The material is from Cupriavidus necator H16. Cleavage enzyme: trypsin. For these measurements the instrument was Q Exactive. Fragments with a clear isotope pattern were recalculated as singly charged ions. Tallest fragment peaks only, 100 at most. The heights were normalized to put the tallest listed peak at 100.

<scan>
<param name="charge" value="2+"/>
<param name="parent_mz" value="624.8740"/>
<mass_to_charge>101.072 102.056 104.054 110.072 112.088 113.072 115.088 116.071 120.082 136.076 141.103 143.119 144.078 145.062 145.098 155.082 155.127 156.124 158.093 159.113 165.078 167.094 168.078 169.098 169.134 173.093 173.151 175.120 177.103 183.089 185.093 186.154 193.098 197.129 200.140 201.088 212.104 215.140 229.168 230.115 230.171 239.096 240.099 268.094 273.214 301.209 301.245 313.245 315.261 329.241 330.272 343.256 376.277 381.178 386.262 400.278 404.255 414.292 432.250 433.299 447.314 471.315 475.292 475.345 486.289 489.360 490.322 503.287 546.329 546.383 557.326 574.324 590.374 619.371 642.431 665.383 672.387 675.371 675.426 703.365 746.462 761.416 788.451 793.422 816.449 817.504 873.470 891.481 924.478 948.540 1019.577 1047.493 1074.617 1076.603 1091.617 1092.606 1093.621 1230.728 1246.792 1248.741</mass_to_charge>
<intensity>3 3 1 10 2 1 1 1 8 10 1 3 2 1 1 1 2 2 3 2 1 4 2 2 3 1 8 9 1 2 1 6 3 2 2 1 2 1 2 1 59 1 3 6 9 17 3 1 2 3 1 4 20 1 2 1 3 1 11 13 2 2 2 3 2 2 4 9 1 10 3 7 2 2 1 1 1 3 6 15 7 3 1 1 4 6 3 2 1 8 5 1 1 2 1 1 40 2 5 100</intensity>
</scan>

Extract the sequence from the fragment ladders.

A precursor at m/z 624.8740 with charge 2+ means a neutral mass of 1247.733 Da.

The y-ion series, read from the C-terminus, with a start of 19.018 (water plus a proton):
y1 376.277: +357.259 = K(+229.16)
y2 433.299: +57.022 = G
y3 546.383: +113.084 = L/I
y4 675.426: +129.043 = E
y5 746.462: +71.036 = A
y6 817.504: +71.042 = A
y7 948.540: +131.036 = M
What is left from the last y ion to MH+: 300.20 = A with the terminal +229.16

b series from the N-terminal end, starting value H+ (1.007):
b1 301.209: +300.202 = A with the terminal +229.16
b2 432.250: +131.041 = M
b3 503.287: +71.037 = A
b4 574.324: +71.037 = A
b5 703.365: +129.041 = E
b6 816.449: +113.084 = L/I
b7 873.470: +57.021 = G
Delta (MH+ - H2O - last b): 357.26 = K(+229.16)

Sequence matched: (tmt)-AMAAELGK(tmt) (theoretical mass 1247.731 Da). Note that the steps do not separate L from I.

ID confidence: 99%
Identified fragments:
- y1 +K(tmt), 376.277
- y2 +G, 433.299
- y3 +L, 546.383
- y4 +E, 675.426
- y5 +A, 746.462
- y6 +A, 817.504
- y7 +M, 948.540
- b1 +(tmt)-A, 301.209
- b2 +M, 432.250
- b3 +A, 503.287
- b4 +A, 574.324
- b5 +E, 703.365
- b6 +L, 816.449
- b7 +G, 873.470
- a1, 273.214
- a2, 404.255
- a3, 475.292
- a4, 546.329
- a5, 675.371
- a6, 788.451
- prec, 1248.741
- immonium E, 102.056
- immonium M, 104.054
- intact tag, 230.171